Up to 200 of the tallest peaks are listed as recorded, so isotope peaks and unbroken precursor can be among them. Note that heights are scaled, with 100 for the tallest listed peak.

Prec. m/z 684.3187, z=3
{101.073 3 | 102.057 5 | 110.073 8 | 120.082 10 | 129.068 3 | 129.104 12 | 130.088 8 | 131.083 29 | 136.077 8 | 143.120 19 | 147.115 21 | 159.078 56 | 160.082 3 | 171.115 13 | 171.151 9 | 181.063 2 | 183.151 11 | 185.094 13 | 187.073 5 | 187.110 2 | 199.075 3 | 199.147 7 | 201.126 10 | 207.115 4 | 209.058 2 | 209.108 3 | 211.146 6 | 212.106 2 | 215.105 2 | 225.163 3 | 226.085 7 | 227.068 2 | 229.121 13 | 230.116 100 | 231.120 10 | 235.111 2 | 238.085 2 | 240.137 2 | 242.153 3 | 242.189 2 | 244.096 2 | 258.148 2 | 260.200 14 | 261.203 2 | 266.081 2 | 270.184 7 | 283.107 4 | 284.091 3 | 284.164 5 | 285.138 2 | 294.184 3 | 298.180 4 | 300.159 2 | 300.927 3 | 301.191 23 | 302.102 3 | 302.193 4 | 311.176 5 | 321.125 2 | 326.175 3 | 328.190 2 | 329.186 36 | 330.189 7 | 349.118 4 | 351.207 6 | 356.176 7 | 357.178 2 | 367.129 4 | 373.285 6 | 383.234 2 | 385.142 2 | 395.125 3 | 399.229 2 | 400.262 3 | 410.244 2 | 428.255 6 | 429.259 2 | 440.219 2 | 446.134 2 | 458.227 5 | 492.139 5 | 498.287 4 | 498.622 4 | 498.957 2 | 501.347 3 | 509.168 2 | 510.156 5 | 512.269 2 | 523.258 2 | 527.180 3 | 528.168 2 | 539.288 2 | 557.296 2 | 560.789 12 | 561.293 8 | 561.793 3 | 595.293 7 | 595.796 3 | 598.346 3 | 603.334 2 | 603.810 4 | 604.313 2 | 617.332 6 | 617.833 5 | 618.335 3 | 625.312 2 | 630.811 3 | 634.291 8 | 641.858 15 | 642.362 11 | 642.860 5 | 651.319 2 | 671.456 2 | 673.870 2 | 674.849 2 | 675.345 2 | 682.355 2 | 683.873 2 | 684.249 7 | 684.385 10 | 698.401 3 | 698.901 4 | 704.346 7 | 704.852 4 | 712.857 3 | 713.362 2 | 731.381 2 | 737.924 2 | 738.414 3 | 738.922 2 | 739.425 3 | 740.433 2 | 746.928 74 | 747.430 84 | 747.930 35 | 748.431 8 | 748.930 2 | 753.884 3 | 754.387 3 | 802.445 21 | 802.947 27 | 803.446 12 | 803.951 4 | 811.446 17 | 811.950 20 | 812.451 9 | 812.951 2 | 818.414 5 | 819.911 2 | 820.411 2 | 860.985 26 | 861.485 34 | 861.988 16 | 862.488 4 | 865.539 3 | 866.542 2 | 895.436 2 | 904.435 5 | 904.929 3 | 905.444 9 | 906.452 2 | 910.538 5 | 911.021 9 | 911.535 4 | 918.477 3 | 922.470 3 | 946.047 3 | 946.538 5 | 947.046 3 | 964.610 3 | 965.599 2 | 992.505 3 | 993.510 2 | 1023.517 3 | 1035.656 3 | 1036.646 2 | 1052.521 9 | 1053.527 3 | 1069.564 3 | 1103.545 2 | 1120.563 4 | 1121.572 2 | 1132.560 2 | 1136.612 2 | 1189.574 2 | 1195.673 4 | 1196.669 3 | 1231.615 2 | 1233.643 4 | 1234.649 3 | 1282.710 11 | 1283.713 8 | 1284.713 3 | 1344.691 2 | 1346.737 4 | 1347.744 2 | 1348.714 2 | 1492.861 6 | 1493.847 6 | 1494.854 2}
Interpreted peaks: no assignments
Peptide call: no reliable match
Neutral mass: 2049.934 Da

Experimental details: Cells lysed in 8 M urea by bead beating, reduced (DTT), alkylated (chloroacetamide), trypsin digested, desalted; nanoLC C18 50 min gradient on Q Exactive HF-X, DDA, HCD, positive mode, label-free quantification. Experimental condition: material: bacterial cells; medium: meat simulation medium; time: exponential growth phase. The enzyme used for digestion was trypsin. The peptide ions were fragmented by HCD; the mass spectrometer was Q Exactive HF-X.